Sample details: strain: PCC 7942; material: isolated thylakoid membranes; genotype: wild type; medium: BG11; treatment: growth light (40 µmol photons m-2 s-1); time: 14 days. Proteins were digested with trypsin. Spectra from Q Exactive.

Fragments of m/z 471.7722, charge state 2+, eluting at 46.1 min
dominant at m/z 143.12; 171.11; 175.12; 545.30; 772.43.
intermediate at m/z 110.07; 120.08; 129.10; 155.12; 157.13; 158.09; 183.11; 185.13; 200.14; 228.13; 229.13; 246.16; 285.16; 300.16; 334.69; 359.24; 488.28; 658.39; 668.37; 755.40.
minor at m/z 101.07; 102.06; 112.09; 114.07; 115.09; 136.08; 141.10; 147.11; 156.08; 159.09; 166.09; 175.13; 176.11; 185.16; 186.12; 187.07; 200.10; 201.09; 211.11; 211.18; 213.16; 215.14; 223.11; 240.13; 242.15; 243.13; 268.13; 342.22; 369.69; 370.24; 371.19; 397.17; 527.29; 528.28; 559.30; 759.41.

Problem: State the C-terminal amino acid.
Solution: R, arginine.

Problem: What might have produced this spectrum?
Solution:
1. GLNLGELAR 99%

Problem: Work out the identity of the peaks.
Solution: 102.06 is imm(E); 112.09 is imm(R-17); 143.12 is a(2); 157.13 is LA-28 internal; 158.09 is y(1)-17; 171.11 is b(2); 175.12 is y(1); 185.13 is LA internal; 187.07 is GE internal; 200.14 is LN-28 internal; 215.14 is EL-28 internal; 228.13 is LN internal; 229.13 is y(2)-17; 243.13 is EL internal; 246.16 is y(2); 268.13 is b(3)-17; 285.16 is b(3); 300.16 is LGE internal; 342.22 is y(3)-17; 359.24 is y(3); 371.19 is GELA internal; 488.28 is y(4); 527.29 is y(5)-18; 528.28 is y(5)-17; 545.30 is y(5); 658.39 is y(6); 755.40 is y(7)-17; 772.43 is y(7)

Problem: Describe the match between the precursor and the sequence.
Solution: The theoretical value, m/z 471.7720, yields a relative error of +0.4 ppm.